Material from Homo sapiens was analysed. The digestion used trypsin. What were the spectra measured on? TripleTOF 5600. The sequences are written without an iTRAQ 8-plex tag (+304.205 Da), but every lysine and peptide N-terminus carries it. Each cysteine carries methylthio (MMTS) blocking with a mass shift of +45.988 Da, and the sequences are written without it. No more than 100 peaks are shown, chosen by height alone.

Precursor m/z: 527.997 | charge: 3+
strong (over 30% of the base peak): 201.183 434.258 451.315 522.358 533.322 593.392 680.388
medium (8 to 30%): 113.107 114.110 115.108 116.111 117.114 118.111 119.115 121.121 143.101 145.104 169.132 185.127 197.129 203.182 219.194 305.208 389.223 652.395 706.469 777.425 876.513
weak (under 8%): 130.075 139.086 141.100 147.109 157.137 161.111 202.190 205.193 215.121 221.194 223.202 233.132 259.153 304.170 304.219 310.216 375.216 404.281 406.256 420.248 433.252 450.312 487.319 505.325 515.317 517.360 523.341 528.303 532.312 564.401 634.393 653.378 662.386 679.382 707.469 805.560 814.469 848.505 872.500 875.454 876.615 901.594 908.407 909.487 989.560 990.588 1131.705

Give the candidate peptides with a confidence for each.
1. EVFPVLAAK: 0.99

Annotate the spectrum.
reporter	113.11
reporter	114.11
reporter	115.11
reporter	116.11
reporter	117.11
reporter	118.11
reporter	119.12
reporter	121.12
int. PV-CO	169.13
int. LA	185.13
int. PV	197.13
a1	406.26
b1	434.26
y1	451.32
a2	505.33
b2-H2O	515.32
y2	522.36
b2	533.32
y3	593.39
a3	652.40
b3-H2O	662.39
b3	680.39
y4	706.47
y4 iso1	707.47
y5	805.56
b5	876.51
y8-NH3	1131.71

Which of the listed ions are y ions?
y1, y2, y3, y4 and y5.

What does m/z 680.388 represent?
At m/z 680.388 the ion is b3, which denotes the first 3 residues (EVF), charge 1+.

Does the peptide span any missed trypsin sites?
None.